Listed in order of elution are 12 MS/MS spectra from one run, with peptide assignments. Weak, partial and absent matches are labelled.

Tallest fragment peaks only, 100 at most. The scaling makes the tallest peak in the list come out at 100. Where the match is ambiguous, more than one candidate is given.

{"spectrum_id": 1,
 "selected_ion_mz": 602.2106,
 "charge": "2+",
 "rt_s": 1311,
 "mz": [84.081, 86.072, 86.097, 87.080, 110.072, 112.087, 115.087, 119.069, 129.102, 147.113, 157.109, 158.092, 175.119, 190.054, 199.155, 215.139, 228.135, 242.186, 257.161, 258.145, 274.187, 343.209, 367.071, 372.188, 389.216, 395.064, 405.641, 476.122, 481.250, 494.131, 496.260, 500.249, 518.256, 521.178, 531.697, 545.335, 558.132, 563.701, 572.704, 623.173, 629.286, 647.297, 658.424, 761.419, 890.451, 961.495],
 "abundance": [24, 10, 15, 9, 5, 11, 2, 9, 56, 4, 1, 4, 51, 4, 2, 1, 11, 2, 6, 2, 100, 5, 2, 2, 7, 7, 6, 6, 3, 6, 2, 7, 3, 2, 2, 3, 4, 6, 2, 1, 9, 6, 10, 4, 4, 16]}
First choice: no peptide assigned

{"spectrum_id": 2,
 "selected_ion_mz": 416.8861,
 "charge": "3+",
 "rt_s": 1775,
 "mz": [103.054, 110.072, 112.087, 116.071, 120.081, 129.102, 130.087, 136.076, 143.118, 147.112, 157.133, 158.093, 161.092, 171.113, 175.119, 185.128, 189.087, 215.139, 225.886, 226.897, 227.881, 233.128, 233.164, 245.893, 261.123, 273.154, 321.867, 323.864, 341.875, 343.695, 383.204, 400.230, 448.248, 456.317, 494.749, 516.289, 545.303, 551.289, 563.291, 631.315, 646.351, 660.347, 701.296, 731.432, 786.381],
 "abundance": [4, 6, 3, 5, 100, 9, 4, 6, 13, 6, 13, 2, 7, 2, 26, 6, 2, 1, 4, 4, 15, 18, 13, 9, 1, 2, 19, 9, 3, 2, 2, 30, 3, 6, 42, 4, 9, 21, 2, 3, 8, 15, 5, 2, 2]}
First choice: FLSNRDNNIR
Certainty: 90%
Precursor mass error: -0.5 ppm | Share of listed intensity explained: 46% | Backbone bonds with an ion: 5 of 9
Annotation:
175.12,y1
516.29,y4
631.32,y5
494.75,y8^2
551.29,y9^2
158.09,y1-NH3
233.16,a2
112.09,imm R-NH3
120.08,imm F

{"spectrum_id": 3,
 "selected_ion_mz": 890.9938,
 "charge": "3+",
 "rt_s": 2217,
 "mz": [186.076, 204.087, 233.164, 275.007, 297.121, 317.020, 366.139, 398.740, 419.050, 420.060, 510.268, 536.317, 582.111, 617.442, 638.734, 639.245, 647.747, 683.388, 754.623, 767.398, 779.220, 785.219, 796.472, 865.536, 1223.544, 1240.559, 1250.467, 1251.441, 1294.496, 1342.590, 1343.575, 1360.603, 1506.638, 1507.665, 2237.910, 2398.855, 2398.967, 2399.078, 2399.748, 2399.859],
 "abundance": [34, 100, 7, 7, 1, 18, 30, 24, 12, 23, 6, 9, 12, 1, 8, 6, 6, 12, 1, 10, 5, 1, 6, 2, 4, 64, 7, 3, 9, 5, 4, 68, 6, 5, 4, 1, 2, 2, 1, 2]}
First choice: no confident match

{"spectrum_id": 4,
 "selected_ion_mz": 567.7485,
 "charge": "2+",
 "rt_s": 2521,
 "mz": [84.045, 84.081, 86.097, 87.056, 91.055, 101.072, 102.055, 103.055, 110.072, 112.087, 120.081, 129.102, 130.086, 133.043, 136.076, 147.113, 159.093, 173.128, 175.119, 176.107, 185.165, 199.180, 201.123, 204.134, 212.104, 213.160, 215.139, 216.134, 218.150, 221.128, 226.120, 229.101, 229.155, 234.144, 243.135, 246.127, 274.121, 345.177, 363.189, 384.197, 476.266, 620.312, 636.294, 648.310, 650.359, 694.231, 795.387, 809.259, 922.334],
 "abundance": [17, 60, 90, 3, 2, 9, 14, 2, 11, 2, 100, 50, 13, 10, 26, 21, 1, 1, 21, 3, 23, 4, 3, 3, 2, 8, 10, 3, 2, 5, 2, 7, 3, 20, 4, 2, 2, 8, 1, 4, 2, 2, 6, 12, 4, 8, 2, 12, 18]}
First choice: unassigned

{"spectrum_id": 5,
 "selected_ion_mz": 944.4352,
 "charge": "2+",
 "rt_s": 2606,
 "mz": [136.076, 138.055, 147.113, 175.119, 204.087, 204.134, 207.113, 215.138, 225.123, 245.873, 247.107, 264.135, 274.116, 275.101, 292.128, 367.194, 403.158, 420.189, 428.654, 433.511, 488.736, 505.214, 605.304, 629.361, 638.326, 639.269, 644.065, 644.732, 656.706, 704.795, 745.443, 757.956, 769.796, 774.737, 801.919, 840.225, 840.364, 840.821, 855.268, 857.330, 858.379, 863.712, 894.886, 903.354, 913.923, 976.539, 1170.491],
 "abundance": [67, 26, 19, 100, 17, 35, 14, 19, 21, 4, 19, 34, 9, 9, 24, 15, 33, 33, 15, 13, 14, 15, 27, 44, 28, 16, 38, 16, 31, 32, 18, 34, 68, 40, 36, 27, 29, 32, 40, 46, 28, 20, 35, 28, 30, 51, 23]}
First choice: unassigned

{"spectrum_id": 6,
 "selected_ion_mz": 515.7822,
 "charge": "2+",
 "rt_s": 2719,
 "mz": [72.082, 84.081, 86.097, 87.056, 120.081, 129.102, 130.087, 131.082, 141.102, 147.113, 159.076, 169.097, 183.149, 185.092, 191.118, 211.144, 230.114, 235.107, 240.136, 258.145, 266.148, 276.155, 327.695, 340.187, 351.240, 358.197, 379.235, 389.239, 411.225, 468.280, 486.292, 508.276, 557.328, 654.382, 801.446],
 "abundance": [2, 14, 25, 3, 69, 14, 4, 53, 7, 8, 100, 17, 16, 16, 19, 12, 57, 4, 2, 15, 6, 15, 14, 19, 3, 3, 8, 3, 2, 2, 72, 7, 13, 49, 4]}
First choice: KGIMDPIEK
Certainty: 80%
Alternative assignments: other [20%]
Annotation:
147.11,y1
276.16,y2
389.24,y3
486.29,y4
129.10,y1-H2O
130.09,y1-NH3
258.15,y2-H2O
468.28,y4-H2O
169.10,b2-NH3
340.19,int. PIE
84.08,imm K-NH3
86.10,imm L/I

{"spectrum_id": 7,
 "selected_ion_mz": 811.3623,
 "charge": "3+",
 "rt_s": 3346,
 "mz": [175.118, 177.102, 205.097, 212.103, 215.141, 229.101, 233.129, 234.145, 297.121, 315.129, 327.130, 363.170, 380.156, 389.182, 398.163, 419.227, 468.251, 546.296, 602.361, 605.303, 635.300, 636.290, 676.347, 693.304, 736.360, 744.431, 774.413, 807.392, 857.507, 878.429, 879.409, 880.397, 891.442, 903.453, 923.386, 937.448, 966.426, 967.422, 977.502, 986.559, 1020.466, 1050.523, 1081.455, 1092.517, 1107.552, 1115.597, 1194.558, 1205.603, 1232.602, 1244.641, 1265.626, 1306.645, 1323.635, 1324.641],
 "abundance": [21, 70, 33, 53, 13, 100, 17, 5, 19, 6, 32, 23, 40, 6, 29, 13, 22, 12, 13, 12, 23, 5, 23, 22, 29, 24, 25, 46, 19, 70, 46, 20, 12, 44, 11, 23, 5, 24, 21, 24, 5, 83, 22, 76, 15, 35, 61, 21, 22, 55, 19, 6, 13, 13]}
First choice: unknown

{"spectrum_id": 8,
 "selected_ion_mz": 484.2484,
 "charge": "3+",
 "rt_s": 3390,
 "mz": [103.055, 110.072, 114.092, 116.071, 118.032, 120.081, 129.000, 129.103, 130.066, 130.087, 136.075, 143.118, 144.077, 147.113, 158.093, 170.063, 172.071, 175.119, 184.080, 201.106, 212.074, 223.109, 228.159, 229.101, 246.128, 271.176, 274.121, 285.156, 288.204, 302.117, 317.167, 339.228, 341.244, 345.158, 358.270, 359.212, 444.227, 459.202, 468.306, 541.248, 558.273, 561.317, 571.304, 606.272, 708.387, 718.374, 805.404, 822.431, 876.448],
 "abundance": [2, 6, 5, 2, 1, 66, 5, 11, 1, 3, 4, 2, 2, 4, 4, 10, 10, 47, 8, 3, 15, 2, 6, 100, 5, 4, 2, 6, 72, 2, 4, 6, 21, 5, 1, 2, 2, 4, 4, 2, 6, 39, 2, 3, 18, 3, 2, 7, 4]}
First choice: KMVC[Carbamidomethyl]SAGGFPQLR
Certainty: 25%
Alternative assignments: other [75%]
Annotation:
175.12,y1
288.20,y2
359.21,b3
606.27,b5
158.09,y1-NH3
271.18,y2-NH3
120.08,imm F

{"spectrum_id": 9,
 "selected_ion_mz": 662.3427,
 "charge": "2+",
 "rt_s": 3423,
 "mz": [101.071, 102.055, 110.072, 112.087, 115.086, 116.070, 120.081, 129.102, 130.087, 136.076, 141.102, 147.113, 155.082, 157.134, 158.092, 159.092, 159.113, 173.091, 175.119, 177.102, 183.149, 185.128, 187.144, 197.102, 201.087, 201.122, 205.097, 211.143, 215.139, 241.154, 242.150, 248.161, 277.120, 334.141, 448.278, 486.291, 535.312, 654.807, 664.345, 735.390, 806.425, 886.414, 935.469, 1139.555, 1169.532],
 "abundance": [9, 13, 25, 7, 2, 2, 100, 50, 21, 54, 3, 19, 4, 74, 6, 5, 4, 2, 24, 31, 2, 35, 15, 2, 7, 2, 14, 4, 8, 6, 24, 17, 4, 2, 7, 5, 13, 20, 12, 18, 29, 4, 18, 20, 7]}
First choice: unidentified

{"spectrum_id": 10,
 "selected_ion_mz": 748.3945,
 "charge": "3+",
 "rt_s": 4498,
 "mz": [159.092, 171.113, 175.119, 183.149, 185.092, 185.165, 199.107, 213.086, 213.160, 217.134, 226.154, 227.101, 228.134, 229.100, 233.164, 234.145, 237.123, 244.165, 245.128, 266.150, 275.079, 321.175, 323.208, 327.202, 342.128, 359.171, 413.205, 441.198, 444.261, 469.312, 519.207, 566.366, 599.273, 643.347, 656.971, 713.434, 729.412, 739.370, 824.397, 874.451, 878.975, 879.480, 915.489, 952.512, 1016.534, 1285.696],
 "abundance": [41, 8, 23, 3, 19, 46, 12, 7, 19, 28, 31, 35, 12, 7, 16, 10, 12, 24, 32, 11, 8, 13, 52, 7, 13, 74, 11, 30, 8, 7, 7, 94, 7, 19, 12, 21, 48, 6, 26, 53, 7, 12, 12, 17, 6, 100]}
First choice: VLNC[Carbamidomethyl]PFNIPSVKPDDLLSSK
Certainty: 90%
Precursor mass error: -2.3 ppm | Share of listed intensity explained: 37% | Backbone bonds with an ion: 7 of 19
Annotation:
234.15,y2
321.18,y3
874.45,y8
1285.70,y12
643.35,y12^2
878.98,y16^2
213.16,b2
327.20,b3
185.17,a2
359.17,int. PFN
441.20,int. PDDL
879.48,y16^2 isotope

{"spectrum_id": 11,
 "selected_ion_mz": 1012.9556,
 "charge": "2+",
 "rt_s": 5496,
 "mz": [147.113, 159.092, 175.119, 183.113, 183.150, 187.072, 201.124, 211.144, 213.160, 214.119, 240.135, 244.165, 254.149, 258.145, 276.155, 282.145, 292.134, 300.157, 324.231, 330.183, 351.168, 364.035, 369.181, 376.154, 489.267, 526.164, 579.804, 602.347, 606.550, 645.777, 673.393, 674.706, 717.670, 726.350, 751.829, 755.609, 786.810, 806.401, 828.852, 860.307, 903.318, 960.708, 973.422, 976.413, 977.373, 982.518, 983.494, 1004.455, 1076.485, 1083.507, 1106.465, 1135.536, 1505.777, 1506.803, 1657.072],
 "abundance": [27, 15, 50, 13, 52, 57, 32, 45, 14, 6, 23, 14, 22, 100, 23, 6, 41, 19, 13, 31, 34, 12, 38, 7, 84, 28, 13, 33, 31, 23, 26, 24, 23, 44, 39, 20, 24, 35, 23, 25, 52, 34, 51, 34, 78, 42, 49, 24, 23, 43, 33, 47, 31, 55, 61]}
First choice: no reliable match

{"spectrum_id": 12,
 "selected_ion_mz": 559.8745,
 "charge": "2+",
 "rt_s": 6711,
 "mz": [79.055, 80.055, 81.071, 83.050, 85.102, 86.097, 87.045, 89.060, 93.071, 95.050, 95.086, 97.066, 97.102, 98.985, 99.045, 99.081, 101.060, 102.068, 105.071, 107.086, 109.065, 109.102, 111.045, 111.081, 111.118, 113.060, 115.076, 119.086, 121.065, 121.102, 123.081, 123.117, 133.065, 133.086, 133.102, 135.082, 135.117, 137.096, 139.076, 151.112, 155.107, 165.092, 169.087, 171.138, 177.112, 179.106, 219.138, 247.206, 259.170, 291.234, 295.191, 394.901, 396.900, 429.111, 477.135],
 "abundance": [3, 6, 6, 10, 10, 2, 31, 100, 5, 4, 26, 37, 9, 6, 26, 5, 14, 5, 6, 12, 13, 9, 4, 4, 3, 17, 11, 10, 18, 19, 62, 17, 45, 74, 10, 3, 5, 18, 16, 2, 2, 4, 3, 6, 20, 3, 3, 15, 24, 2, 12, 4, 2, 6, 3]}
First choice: not identified

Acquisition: Material from Arabidopsis thaliana was analysed. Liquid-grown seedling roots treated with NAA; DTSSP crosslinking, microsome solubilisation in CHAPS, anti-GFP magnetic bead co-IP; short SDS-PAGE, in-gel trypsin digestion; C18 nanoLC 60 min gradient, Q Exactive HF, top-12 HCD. Sample details: strain: Col-0; material: roots; treatment: naphthyl acetic acid; dose: 5 µM; time: 3 days after treatment (17 days growth); medium: 0.3x Murashige and Skoog, 1% sucrose, liquid; extract: anti-GFP co-immunoprecipitation of crosslinked microsomes. Digest: trypsin.